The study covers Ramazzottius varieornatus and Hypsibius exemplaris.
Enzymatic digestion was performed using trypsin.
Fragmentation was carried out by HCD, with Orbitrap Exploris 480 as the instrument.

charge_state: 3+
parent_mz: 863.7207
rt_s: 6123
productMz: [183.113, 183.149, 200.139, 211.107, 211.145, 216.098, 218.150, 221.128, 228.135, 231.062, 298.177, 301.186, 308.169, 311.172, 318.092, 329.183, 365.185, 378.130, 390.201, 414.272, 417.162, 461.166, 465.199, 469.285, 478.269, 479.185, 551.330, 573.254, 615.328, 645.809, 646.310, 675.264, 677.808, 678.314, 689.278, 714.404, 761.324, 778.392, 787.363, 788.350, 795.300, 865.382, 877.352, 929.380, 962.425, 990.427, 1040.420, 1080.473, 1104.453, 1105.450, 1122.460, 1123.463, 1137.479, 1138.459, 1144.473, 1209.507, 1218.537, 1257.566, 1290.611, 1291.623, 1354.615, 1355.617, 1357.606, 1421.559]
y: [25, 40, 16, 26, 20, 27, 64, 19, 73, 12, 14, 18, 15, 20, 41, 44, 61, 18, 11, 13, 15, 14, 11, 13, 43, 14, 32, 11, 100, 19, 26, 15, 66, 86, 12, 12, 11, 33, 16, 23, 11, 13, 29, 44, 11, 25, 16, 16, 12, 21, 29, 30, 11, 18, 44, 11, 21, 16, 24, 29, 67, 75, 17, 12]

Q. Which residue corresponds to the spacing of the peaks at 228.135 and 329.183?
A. The spacing comes out at 101.048. That corresponds to threonine (T), residue mass 101.048.

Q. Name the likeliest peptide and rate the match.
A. LNTFDDVSDDLPLSQC[Trioxidation]YHLM[Oxidation]AK
How sure: 90%

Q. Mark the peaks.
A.
183.149 → int LP-28
200.139 → a(2)
211.107 → b(2)-17
211.145 → int LP
216.098 → int NT
218.150 → y(2)
228.135 → b(2)
231.062 → int DD
298.177 → int PLS
301.186 → a(3)
308.169 → y(5)^2
311.172 → b(3)-18
318.092 → int SDD
329.183 → b(3)
365.185 → y(3)
378.130 → int FDD
414.272 → y(4)-64
417.162 → int DDVS
465.199 → y(7)^2
478.269 → y(4)
551.330 → y(5)-64
615.328 → y(5)
645.809 → y(11)-64^2
646.310 → y(11)-64^2 M+1
677.808 → y(11)^2
678.314 → y(11)^2 M+1
689.278 → b(6)-17
778.392 → y(6)
787.363 → b(7)-18
788.350 → b(7)-17
865.382 → y(7)-64
929.380 → y(7)
1040.420 → y(8)-17
1080.473 → y(9)-64
1104.453 → b(10)-18
1122.460 → b(10)
1123.463 → b(10) M+1
1144.473 → y(9)
1257.566 → y(10)
1290.611 → y(11)-64
1291.623 → y(11)-64 M+1
1354.615 → y(11)
1355.617 → y(11) M+1